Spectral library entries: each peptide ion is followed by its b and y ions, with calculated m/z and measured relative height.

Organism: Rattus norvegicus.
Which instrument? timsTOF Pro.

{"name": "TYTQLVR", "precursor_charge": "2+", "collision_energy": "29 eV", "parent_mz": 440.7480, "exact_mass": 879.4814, "msms": {"265.118": [498, "b2"], "274.187": [230, "y2"], "366.166": [396, "b3"], "387.271": [392, "y3"], "515.330": [304, "y4"], "616.378": [1000, "y5"], "779.441": [249, "y6"]}}

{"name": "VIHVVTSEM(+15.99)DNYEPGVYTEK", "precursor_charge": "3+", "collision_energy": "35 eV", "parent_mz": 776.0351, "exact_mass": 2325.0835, "msms": {"377.203": [342, "y3"], "397.208": [754, "y7²⁺"], "433.243": [947, "b8²⁺"], "449.287": [772, "b4"], "540.266": [1000, "y4"], "548.355": [438, "b5"], "621.295": [412, "b11²⁺"], "649.403": [438, "b6"], "657.796": [79, "y11²⁺"], "696.356": [693, "y6"], "702.827": [842, "b12²⁺"], "767.348": [754, "b13²⁺"], "793.409": [1000, "y7"], "844.385": [404, "b15²⁺"], "889.875": [88, "y15²⁺"], "922.452": [798, "y8"], "1012.513": [710, "b9"], "1085.515": [465, "y9"], "1127.540": [395, "b10"], "1241.583": [246, "b11"], "1314.585": [342, "y11"], "1404.646": [281, "b12"]}}

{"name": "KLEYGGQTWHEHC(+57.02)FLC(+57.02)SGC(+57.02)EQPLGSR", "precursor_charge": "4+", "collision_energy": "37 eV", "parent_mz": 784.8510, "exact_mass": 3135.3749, "msms": {"529.309": [1000, "y5"], "657.368": [340, "y6"], "682.308": [655, "y12²⁺"], "786.410": [273, "y7"], "943.936": [268, "b15²⁺"], "946.441": [283, "y8"], "1003.463": [278, "y9"], "1090.495": [206, "y10"], "1240.514": [294, "b20²⁺"], "1250.525": [175, "y11"], "1304.544": [402, "b21²⁺"]}}

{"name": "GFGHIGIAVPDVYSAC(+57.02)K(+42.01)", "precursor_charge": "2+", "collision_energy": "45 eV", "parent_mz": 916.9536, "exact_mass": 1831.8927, "msms": {"399.178": [793, "b4"], "507.223": [812, "y4"], "512.262": [1000, "b5"], "569.283": [507, "b6"], "670.286": [343, "y5"], "682.367": [930, "b7"], "753.404": [639, "b8"], "769.355": [319, "y6"], "852.473": [896, "b9"], "884.382": [239, "y7"], "949.525": [127, "b10"], "981.435": [601, "y8"], "1064.552": [488, "b11"], "1080.503": [840, "y9"], "1151.540": [291, "y10"], "1163.621": [253, "b12"], "1264.624": [47, "y11"], "1321.646": [221, "y12"], "1326.684": [155, "b13"], "1434.730": [108, "y13"]}}

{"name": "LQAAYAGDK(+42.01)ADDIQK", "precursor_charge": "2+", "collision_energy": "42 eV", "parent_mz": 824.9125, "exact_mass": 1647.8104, "msms": {"242.150": [840, "b2"], "275.171": [331, "y2"], "313.187": [1000, "b3"], "384.224": [868, "b4"], "388.255": [426, "y3"], "503.282": [267, "y4"], "547.287": [396, "b5"], "618.309": [301, "y5"], "618.325": [371, "b6"], "675.346": [160, "b7"], "689.346": [276, "y6"], "790.373": [132, "b8"], "859.452": [251, "y7"], "960.479": [34, "b9"], "974.479": [331, "y8"], "1031.500": [475, "y9"], "1031.516": [230, "b10"], "1102.537": [537, "y10"], "1146.543": [141, "b11"], "1261.570": [163, "b12"], "1265.601": [386, "y11"], "1336.638": [178, "y12"], "1374.654": [28, "b13"], "1407.675": [356, "y13"]}}

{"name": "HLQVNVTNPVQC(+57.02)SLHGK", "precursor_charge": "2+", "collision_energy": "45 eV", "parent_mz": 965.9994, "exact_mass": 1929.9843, "msms": {"251.150": [1000, "b2"], "379.209": [846, "b3"], "454.277": [705, "y4"], "478.277": [680, "b4"], "541.309": [782, "y5"], "592.320": [705, "b5"], "691.389": [564, "b6"], "701.340": [423, "y6"], "792.436": [936, "b7"], "906.479": [269, "b8"]}}

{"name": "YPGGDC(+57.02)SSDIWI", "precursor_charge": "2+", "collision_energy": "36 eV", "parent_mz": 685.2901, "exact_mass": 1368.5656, "msms": {"318.181": [153, "y2"], "490.193": [952, "b5"], "650.224": [234, "b6"], "824.288": [177, "b8"], "939.315": [379, "b9"], "1052.399": [1000, "b10"], "1052.435": [226, "y9"]}}

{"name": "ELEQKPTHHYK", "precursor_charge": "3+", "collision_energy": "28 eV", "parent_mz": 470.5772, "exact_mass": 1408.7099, "msms": {"310.176": [841, "y2"], "447.235": [625, "y3"], "584.294": [1000, "y4"], "632.309": [420, "b10²⁺"], "640.841": [807, "y10²⁺"], "782.394": [580, "y6"], "910.489": [523, "y7"], "963.489": [648, "b8"], "1038.548": [364, "y8"]}}

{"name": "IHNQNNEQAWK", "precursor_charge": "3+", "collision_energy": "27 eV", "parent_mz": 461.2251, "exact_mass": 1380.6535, "msms": {"251.150": [354, "b2"], "333.192": [639, "y2"], "365.193": [500, "b3"], "404.229": [1000, "y3"], "425.694": [700, "b7²⁺"], "493.252": [469, "b4"], "525.242": [584, "b9²⁺"], "532.288": [554, "y4"], "607.295": [592, "b5"], "618.281": [408, "b10²⁺"], "661.330": [584, "y5"], "721.338": [215, "b6"], "775.373": [546, "y6"], "850.380": [477, "b7"], "889.416": [261, "y7"], "978.439": [246, "b8"]}}